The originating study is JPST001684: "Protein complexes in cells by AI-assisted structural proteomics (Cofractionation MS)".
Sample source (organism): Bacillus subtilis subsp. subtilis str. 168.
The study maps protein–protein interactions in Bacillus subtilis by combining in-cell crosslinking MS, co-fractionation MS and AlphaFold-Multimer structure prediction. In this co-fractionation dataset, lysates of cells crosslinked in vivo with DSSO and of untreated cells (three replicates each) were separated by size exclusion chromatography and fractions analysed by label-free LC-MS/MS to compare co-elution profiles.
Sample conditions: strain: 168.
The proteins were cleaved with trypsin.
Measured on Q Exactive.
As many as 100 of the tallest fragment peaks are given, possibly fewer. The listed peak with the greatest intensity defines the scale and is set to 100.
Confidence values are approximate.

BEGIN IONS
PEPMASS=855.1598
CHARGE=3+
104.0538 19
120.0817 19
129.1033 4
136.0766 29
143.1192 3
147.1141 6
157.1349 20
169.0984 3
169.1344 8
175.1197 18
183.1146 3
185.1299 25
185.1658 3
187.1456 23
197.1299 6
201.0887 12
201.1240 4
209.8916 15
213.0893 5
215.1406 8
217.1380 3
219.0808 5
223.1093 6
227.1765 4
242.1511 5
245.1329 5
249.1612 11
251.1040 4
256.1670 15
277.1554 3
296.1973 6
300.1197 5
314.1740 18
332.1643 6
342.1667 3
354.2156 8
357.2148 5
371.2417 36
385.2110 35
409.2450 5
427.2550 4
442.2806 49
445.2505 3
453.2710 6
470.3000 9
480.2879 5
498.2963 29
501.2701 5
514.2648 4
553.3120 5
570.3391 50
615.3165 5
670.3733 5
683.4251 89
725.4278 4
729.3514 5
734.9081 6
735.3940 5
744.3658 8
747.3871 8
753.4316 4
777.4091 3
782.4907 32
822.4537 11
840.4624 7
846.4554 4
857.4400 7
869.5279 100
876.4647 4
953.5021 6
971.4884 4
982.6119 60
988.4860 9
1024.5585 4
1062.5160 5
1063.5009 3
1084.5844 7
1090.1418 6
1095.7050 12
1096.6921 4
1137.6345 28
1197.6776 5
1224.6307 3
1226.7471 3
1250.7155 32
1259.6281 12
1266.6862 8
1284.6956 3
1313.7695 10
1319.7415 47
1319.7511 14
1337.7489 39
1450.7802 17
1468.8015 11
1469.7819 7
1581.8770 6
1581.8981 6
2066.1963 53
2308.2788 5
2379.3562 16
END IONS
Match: ALAELPSREGLLSMLLSVLQAPVR (99%)
Modifications: none
Calculated mass: 2562.4567 Da
Error: +0.3 ppm
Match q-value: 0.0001
From protein: Large ribosomal subunit protein uL10 (rplJ, P42923)
Protein positions: 125-148
Protein's organism: Bacillus subtilis
Residues the ladder does not order: A1-L2, P6-G10, P22-V23
What each peak is: {"869.5279": "y8", "683.4251": "y6", "982.6119": "y9", "2066.1963": "y19", "570.3391": "y5", "442.2806": "y4", "1319.7415": "b13-H2O", "1337.7489": "b13", "371.2417": "y3", "385.2110": "b4", "782.4907": "y7", "1250.7155": "b12", "498.2963": "b5", "1137.6345": "b11", "185.1299": "b2", "157.1349": "a2", "104.0538": "immonium M", "314.1740": "int. LAE", "175.1197": "y1", "1450.7802": "b14-H2O", "2379.3562": "y22", "256.1670": "b3", "1095.7050": "y10", "201.0887": "int. AE", "1468.8015": "b14", "1313.7695": "y12", "470.3000": "a5", "169.1344": "int. PV-CO", "354.2156": "y3-NH3", "1581.8770": "b15", "1090.1418": "y20++", "197.1299": "int. PV", "734.9081": "b14++", "332.1643": "int. LSM", "357.2148": "a4", "480.2879": "b5-H2O", "245.1329": "int. ML", "219.0808": "int. SM", "242.1511": "int. LQ", "553.3120": "y5-NH3", "1024.5585": "b10", "201.1240": "int. LS", "227.1765": "int. LL", "427.2550": "int. LAEL", "1226.7471": "y11", "445.2505": "int. LLSM", "169.0984": "int. AP", "183.1146": "int. LS-H2O", "217.1380": "int. ML-CO"}